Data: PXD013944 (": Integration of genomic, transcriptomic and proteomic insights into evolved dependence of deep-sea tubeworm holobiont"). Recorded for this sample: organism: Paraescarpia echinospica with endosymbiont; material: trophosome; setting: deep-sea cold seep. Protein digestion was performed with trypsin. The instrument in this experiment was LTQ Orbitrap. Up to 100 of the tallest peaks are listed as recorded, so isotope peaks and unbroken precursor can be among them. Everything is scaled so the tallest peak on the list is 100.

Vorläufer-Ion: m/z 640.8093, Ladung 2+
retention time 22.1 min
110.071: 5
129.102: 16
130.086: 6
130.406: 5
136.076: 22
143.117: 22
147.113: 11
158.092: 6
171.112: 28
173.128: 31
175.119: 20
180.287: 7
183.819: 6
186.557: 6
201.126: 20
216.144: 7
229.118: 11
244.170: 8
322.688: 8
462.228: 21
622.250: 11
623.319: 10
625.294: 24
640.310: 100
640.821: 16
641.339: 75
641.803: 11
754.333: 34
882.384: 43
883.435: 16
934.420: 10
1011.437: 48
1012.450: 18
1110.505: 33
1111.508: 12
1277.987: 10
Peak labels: 136.076 (imm(Y)); 143.117 (a2); 158.092 (y1-NH3); 171.112 (b2); 175.119 (y1); 229.118 (internal VE); 462.228 (y4); 625.294 (y5); 754.333 (y6); 882.384 (y7); 1011.437 (y8); 1110.505 (y9); 1111.508 (y9 isotope)
Putative peptide: AVVEQEYSAER
Confidence: 99%
Modifications: none; Theoretical neutral mass: 1279.6044 Da; Error: -0.3 ppm; Order not fixed by the main ion series: A1-V2, S8-E10